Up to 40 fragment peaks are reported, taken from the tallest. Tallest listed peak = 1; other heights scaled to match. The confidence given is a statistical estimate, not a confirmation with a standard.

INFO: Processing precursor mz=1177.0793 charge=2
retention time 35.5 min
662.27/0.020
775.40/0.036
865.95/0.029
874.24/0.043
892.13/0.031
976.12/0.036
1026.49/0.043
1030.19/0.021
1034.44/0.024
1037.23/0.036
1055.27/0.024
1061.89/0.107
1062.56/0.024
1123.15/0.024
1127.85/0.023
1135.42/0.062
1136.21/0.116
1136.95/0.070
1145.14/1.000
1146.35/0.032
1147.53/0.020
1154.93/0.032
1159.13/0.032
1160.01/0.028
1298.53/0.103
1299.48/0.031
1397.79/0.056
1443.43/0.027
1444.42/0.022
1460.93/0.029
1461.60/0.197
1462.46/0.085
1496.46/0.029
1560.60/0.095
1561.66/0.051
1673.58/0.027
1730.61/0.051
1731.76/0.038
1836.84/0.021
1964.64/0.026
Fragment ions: b7-H2O 662.27 | y15^2+ 865.95 | b9-H2O 874.24 | y18^2+ 1026.49 | y9 1034.44 | b10-H2O 1037.23 | b10 1055.27 | y19^2+ 1061.89 | y10 1135.42 | y11 1298.53 | y11 isotope 1299.48 | y12 1461.60 | y12 isotope 1462.46 | y13 1560.60 | y13 isotope 1561.66 | y14 1673.58 | y15 1730.61 | y15 isotope 1731.76 | b16 1836.84
Interpretation: TEATGYGLVYYTQEM[+15.9949]LKANGK
Confidence: 99%
Modifications: oxidation on M15; Mass error: +5.6 ppm; Source protein: Glutamate dehydrogenase (C8U37_101216, A0A2T5IRC4); Species: Trichococcus patagoniensis; Order taken from the database: T1-E2, T4-Y6, Q13-L16, K17-K21

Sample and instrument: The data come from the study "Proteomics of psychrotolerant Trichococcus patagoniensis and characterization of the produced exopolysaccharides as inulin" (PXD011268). Organism: Trichococcus patagoniensis. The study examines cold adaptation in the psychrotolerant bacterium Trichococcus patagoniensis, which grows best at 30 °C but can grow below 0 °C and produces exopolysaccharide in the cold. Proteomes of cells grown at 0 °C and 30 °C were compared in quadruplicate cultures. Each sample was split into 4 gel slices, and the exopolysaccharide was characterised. Experimental condition: strain: DSM 18806T; material: cells; treatment: growth at 30 °C; extract: French press lysate, in-gel tryptic digest; fraction: gel slice b. The digest was prepared with trypsin. Tandem mass spectra were obtained on LTQ Orbitrap by means of CID fragmentation. Expect fragment mass errors of up to 0.5 m/z.